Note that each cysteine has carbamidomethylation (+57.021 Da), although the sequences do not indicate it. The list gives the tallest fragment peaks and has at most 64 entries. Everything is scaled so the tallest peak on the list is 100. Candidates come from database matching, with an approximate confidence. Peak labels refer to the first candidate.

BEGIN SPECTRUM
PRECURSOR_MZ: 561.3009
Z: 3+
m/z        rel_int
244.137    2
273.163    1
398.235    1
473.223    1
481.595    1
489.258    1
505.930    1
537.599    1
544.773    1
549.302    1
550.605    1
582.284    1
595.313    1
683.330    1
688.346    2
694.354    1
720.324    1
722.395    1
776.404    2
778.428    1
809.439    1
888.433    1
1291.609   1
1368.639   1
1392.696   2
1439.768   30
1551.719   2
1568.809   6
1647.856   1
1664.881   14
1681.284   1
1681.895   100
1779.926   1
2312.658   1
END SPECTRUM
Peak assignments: 1439.768 y11, 1568.809 y12, 888.433 b7, 776.404 y12-NH3^2+, 1681.895 p
Sequence: LETK[hydroxyisobutyryl]SQDLHFHLK (prob. 0.20); LQALGDELHRRAM[Oxidation]R (prob. 0.10); none of these (prob. 0.70)
Different peptides fit this precursor.
Measured neutral mass: 1680.881 Da

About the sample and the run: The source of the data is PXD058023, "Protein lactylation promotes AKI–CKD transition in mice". The specimen is from Mus musculus. Conditions of this sample: material: kidney. The proteins had been digested by trypsin. MS instrument: timsTOF Pro. Fragments with a clear isotope pattern were recalculated as singly charged ions.